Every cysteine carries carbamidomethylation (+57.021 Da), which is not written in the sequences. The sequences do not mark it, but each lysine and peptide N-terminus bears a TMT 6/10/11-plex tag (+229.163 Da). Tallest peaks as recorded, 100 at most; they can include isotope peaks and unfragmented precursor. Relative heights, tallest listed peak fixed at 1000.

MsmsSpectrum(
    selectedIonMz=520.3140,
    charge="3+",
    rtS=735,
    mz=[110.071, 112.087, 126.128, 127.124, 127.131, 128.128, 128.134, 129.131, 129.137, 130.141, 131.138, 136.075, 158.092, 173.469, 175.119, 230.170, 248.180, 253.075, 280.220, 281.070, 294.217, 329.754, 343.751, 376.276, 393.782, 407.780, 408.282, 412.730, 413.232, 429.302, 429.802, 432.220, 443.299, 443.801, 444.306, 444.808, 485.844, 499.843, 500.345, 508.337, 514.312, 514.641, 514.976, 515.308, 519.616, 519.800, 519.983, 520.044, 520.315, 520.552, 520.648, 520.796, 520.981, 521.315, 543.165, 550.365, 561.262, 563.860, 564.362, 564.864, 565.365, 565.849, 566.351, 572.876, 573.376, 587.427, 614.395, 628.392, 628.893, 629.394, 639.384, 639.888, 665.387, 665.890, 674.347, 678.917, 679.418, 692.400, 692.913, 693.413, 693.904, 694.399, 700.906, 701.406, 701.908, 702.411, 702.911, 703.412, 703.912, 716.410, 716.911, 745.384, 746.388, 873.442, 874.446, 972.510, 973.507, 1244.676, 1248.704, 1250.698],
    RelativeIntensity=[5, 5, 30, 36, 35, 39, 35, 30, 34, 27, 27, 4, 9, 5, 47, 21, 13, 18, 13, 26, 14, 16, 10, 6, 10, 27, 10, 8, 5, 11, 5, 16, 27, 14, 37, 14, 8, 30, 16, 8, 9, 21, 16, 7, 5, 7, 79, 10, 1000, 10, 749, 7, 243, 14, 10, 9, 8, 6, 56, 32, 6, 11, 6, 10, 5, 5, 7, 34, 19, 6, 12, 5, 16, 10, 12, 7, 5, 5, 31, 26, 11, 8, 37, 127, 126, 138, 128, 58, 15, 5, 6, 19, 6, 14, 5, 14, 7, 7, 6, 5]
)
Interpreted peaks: 520.315 = prec+++; 520.648 = prec+++ M+1; 520.981 = prec+++ M+2; 564.362 = b6++; 175.119 = y1; 128.128 = reporter ion; 127.124 = reporter ion; 127.131 = reporter ion; 128.134 = reporter ion; 628.392 = b7++; 129.137 = reporter ion; 564.864 = b6++ M+1; 692.913 = b8++; 129.131 = reporter ion; 126.128 = reporter ion; 499.843 = b5++; 443.299 = b4++; 407.780 = b3++; 131.138 = reporter ion; 130.141 = reporter ion; 693.413 = b8++ M+1; 514.641 = prec-NH3+++; 230.170 = whole tag; 745.384 = y6; 628.893 = b7++ M+1; 500.345 = b5++ M+1; 432.220 = y3; 514.976 = prec-NH3+++ M+1; 294.217 = b1++; 972.510 = y8; 521.315 = prec+++ M+3; 873.442 = y7; 443.801 = b4++ M+1; 674.347 = y5; 343.751 = b2++; 408.282 = b3++ M+1; 514.312 = prec-H2O+++; 158.092 = y1-NH3; 561.262 = y4; 515.308 = prec-NH3+++ M+2; 973.507 = y8 M+1; 565.365 = b6++ M+2; 629.394 = b7++ M+2; 746.388 = y6 M+1; 112.087 = imm. R-NH3; 874.446 = y7 M+1; 587.427 = b1
Plausible peptides: {"KVQALEQER": "99%"}
Monoisotopic mass: 1557.9244 Da
Error: -2.7 ppm
Bonds covered: 8 of 8
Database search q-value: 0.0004
Protein's organism: Chaetomium thermophilum
Neutral mass: 1557.920 Da
Stretches of unproven order: none

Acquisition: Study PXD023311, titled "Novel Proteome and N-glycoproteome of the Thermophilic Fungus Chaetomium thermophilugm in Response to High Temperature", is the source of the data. The material is from Thermochaetoides thermophila. Sample conditions: strain: CGMCC 3.17990; material: mycelium; medium: CCM medium; time: 3 days growth; temperature: 30, 50 and 55 °C mixed in one TMT set; fraction: 2. The digesting enzyme was trypsin. Instrument: Q Exactive Plus; fragmentation: HCD.